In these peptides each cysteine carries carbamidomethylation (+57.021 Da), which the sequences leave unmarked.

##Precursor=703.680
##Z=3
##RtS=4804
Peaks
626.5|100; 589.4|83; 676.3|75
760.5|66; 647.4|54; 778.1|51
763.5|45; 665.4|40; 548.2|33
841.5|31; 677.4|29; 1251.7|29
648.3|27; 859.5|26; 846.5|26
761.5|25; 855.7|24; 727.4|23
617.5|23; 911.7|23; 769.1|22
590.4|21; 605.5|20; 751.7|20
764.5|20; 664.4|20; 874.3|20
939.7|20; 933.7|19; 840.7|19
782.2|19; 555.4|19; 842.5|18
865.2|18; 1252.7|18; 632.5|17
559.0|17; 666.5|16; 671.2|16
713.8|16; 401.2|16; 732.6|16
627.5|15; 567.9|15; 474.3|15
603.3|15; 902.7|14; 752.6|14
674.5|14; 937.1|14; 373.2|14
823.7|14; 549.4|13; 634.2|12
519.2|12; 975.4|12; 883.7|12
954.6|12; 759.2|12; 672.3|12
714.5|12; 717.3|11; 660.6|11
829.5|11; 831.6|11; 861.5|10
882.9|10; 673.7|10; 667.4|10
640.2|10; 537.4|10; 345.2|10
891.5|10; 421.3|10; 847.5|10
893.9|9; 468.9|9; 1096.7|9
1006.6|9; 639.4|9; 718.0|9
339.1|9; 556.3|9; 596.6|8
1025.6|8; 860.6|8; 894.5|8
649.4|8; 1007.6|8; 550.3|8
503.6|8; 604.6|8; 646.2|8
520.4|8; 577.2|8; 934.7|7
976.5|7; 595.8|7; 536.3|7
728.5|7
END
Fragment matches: 589.4 = y5 | 676.3 = y6 +S | 763.5 = y7 +S | 891.5 = y8 +Q | 1006.6 = y9 +D | 567.9 = y10 2+ +Q | 632.5 = y11 2+ +E | 778.1 = y13 2+ +QY | 911.7 = y16 2+ +GPI | 555.4 = b6 | 846.5 = b8 +QY | 975.4 = b9 +E | 717.3 = b13 2+ | 939.7 = b17 2+ | 829.5 = b8-NH3 | 345.2 = y3 or b4 | 882.9 = b16 2+ or y15 2+ | 556.3 = b6 iso1 | 590.4 = y5 iso1 | 677.4 = y6 iso1 | 764.5 = y7 iso1 | 847.5 = b8 iso1 | 976.5 = b9 iso1
Top candidate: SSLGPIQYEQDQSSPFLGR (prob. 99%)
PTMs: none | Chemical formula: C92H141N25O32 | Calculated mass: 2108.0174 Da | Matched intensity: 29% | Backbone bonds with an ion: 10 of 18 | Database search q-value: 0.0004 | Observed mass: 2108.018 Da | Specificity: one end was not made by the enzyme

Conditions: Organisms in this study: Mesomycoplasma hyopneumoniae 232 and Mycoplasma feriruminatoris. Whole-proteome label-free shotgun comparison of a slow-growing mycoplasma (M. hyopneumoniae) and a fast-growing one (M. feriruminatoris) to study proteome features linked to growth rate. Cells of each species were grown in their own medium, lysed with urea or SDS buffer, with two biological replicates per condition and species. Conditions of this sample: strain: 232; material: cells; medium: Hayflick medium without glucose with 0.5% sodium pyruvate; time: 48 h growth. Proteins were cut into peptides with trypsin. Precursors were fragmented using CID; instrument: LTQ Orbitrap Velos. Fragment tolerance: 0.5 m/z.